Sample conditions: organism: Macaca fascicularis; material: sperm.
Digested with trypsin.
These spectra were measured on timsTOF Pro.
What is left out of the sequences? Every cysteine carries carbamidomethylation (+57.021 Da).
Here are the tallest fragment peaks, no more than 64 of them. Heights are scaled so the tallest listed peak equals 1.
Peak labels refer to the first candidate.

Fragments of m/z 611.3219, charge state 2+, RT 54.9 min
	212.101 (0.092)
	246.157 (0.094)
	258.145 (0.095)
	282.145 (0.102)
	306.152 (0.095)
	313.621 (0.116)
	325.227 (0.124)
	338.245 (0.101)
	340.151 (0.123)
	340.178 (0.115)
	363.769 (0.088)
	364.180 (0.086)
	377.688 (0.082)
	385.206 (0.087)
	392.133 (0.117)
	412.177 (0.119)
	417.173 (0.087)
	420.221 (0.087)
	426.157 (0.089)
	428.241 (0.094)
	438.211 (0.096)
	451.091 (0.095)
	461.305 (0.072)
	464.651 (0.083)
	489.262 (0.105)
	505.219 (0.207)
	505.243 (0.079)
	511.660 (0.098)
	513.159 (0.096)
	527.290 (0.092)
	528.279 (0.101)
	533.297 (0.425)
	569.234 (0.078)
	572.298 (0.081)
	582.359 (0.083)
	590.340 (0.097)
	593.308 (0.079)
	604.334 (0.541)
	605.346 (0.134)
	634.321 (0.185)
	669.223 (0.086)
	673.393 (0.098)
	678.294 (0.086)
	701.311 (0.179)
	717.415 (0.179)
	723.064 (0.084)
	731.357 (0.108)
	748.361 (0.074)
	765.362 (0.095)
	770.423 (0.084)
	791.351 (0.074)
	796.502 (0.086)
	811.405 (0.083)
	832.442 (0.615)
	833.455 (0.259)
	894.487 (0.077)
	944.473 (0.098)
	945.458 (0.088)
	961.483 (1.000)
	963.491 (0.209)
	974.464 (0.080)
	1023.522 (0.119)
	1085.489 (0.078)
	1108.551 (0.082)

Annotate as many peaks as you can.
- y5, 533.297
- y6, 604.334
- y7, 717.415
- y8, 832.442
- y9, 961.483
- y10, 1108.551
- b4, 505.219
- y5-18^2, 258.145

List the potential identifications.
LFEDLASLTGR, confident, 99%

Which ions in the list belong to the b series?
b4.

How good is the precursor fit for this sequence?
The error is -8.9 ppm, given a calculated m/z of 611.3273.

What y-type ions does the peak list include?
y5, y6, y7, y8, y9 and y10.

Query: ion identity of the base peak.
The ion observed at m/z 961.483 is y9. It represents the last 9 residues (EDLASLTGR), charge 1+.